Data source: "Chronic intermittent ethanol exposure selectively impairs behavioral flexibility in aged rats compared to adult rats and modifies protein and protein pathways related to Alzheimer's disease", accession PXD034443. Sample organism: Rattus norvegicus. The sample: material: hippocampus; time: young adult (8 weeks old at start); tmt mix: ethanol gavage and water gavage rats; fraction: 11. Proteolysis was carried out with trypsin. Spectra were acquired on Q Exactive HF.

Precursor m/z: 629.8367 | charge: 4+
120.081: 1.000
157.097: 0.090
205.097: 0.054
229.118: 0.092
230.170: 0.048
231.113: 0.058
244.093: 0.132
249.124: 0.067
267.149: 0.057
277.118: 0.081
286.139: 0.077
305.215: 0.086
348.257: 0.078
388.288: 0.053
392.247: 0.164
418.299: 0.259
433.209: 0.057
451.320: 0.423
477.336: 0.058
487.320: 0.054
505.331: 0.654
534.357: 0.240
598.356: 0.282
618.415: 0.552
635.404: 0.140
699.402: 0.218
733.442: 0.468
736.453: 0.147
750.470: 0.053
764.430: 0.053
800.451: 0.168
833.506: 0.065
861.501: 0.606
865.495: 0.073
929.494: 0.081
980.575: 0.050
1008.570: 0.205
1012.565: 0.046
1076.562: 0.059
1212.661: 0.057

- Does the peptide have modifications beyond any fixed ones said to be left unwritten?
  Yes (a TMTpro tag on the N-terminus, oxidation on M15 and a TMTpro tag on K16).

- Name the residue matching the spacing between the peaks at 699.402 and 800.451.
  The step is 101.049; threonine (T) has residue mass 101.048 and matches it.

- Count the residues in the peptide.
  The peptide has 16 residues.

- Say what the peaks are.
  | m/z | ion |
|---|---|
| 120.081 | immonium F |
| 157.097 | internal GV |
| 205.097 | internal FG |
| 229.118 | internal ID |
| 244.093 | internal DQ |
| 249.124 | internal EF-CO |
| 277.118 | internal EF |
| 286.139 | internal GVE |
| 305.215 | cleaved tag |
| 392.247 | b1 |
| 433.209 | internal FGVE |
| 451.320 | y1 |
| 477.336 | a2 |
| 487.320 | b2-H2O |
| 505.331 | b2 |
| 534.357 | y2-CH4SO |
| 598.356 | y2 |
| 618.415 | b3 |
| 635.404 | y3-CH4SO |
| 699.402 | y3 |
| 733.442 | b4 |
| 736.453 | y4-CH4SO |
| 800.451 | y4 |
| 833.506 | a5 |
| 861.501 | b5 |
| 865.495 | y5-CH4SO |
| 929.494 | y5 |
| 980.575 | a6 |
| 1008.570 | b6 |
| 1012.565 | y6-CH4SO |
| 1076.562 | y6 |
| 1212.661 | b8 |

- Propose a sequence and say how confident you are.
  [TMTpro]-SLIDQFFGVEFETTM[Oxidation]K[TMTpro]
Chance of being right: 0.99
Close rivals: none